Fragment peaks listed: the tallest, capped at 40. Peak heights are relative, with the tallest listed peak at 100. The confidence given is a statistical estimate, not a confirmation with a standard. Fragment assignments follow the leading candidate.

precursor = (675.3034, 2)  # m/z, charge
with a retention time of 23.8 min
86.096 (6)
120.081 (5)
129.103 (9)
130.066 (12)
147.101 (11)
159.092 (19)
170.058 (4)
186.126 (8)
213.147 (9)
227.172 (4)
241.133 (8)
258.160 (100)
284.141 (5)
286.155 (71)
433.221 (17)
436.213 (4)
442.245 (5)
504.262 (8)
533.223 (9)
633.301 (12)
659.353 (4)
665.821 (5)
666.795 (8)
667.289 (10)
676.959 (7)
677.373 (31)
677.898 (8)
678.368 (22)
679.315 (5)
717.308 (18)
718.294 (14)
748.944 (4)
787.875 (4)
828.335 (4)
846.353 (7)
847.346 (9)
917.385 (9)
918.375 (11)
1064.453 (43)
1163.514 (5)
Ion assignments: 717.31 y6, 846.35 y7, 917.39 y8, 1064.45 y9, 1163.51 y10, 286.16 b2, 433.22 b3, 504.26 b4, 633.30 b5, 129.10 y1-H2O, 828.34 y7-H2O, 258.16 a2, 666.80 p-NH3^2, 120.08 immonium F, 159.09 immonium W
ID: WVFAEPNDEDK
Reliability: 99%
Mods: none
Elemental formula: C61H84N14O21
Calculated mass: 1348.5935 Da
Error: -1.0 ppm
Share of listed intensity explained: 60%
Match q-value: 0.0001
From protein: Uncharacterized protein (MEALZ_0519, G4SZ67)
Position in protein: 33-43
Order taken from the database: P6-K11

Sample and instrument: Source species: Methylotuvimicrobium alcaliphilum 20Z. The sample: material: cells; medium: Pi medium with methane. The protein sample was treated with trypsin for digestion. Instrument for these spectra: 6550 iFunnel Q-TOF LC/MS.